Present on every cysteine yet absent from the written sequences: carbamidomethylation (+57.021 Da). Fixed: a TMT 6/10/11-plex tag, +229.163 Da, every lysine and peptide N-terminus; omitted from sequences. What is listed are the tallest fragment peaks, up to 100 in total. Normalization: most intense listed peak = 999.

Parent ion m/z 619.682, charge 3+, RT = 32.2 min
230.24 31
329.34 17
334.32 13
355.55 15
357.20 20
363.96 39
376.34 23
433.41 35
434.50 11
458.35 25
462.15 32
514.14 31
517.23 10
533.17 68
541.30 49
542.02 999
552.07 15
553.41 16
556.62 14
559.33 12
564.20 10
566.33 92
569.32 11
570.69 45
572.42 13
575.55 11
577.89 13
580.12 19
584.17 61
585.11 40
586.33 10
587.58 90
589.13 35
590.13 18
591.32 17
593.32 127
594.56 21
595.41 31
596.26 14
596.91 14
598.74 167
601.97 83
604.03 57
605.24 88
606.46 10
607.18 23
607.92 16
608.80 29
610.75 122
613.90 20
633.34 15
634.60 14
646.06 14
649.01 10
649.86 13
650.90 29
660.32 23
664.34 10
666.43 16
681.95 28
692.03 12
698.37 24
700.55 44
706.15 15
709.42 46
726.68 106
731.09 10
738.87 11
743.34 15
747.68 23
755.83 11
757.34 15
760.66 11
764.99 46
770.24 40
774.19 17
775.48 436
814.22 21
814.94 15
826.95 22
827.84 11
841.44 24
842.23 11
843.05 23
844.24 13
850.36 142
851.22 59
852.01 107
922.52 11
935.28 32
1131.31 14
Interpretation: VETTDCPVPPKR
Match probability: 99%
Calculated mass: 1856.0232 Da
Cleavages seen: 6 of 11
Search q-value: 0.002
Source protein: Structural maintenance of chromosomes flexible hinge domain-containing protein 1 (SMCHD1, A6NHR9)
Protein positions: 1977-1988
Organism: Homo sapiens
Neutral mass: 1856.024 Da
Annotated peaks: 458.35 = b2; 541.30 = b3-18; 542.02 = y7^2; 566.33 = b8^2; 660.32 = b4; 700.55 = y10^2; 709.42 = y4-17; 726.68 = y4; 764.99 = y11^2; 775.48 = b5; 935.28 = b6

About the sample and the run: Organism(s): Homo sapiens. The sample was digested using trypsin. The fragmentation method was CID, and the measurements were made on Orbitrap Fusion. Fragment m/z values are accurate only to about 0.5.